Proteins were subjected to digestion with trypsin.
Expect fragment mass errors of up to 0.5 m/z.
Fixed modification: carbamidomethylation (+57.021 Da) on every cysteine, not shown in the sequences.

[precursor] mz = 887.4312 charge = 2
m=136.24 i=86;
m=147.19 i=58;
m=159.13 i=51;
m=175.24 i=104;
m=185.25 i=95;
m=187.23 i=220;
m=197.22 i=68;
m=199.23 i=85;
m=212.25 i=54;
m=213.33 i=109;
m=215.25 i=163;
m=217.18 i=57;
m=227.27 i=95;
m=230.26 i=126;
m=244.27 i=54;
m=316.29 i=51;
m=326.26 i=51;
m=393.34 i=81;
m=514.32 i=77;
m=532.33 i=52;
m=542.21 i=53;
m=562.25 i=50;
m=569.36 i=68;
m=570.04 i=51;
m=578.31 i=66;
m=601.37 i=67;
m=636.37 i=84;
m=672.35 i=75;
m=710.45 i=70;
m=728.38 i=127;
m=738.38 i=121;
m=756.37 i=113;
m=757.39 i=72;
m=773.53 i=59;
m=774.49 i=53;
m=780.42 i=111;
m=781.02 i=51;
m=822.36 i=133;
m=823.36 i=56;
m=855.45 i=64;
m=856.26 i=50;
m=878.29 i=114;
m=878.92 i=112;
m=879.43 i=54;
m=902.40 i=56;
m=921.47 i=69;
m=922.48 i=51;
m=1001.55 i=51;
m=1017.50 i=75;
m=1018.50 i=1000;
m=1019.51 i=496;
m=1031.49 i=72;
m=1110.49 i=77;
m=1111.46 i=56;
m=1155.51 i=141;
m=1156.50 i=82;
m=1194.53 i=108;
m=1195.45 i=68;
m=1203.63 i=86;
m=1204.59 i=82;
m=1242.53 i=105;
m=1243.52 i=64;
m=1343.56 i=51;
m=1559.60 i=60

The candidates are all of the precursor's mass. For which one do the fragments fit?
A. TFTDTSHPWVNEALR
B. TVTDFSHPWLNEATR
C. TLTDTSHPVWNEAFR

Final answer: C, TLTDTSHPVWNEAFR.

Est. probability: 0.99
Peak assignments:
y1	175.24
y3	393.34
y5	636.37
y6	822.36
y7	921.47
y8	1018.50
y9	1155.51
y9^2	578.31
y10	1242.53
y11	1343.56
y11^2	672.35
y13	1559.60
y13^2	780.42
b2	215.25
b3	316.29
b5	532.33
b7	756.37
y8-NH3	1001.55
b2-H2O	197.22
b5-H2O	514.32
b6-H2O	601.37
b7-H2O	738.38
a2	187.23
a7	728.38
a10	1110.49
p-H2O^2	878.29
immonium W	159.13
b7 isotope	757.39
y6 isotope	823.36
y7 isotope	922.48
y8 isotope	1019.51
y9 isotope	1156.50
y10 isotope	1243.52